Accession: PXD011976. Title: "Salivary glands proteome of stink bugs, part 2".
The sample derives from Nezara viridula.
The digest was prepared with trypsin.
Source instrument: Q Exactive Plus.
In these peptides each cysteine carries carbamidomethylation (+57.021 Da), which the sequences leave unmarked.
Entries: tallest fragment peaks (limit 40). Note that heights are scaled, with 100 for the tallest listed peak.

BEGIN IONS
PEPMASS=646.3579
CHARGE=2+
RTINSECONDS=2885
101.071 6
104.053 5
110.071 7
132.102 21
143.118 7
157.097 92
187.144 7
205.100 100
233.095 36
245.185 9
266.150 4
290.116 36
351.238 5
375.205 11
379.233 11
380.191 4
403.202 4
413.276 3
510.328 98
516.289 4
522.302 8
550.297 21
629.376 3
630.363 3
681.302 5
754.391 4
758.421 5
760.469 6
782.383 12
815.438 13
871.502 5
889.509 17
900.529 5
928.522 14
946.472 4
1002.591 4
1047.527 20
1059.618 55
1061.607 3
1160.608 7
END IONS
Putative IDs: {"TMGIELHPPAII": "almost certain"}
Mods: none; Theoretical neutral mass: 1290.7006 Da; Mass error: +0.5 ppm; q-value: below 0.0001; Organism: Nezara viridula; Order taken from the database: T1-M2, L6-H7, P9-A10
Labelled peaks: 104.053 [Imm-M] | 110.071 [Imm-H] | 132.102 [y1] | 205.100 [a2] | 233.095 [b2] | 245.185 [y2] | 266.150 [PPA internal] | 290.116 [b3] | 375.205 [a4] | 379.233 [PPAI internal] | 380.191 [ELH internal] | 403.202 [b4] | 413.276 [y4] | 510.328 [y5] | 754.391 [a7] | 760.469 [y7] | 782.383 [b7] | 871.502 [y8-H2O] | 889.509 [y8] | 1002.591 [y9] | 1047.527 [b10] | 1059.618 [y10] | 1160.608 [b11]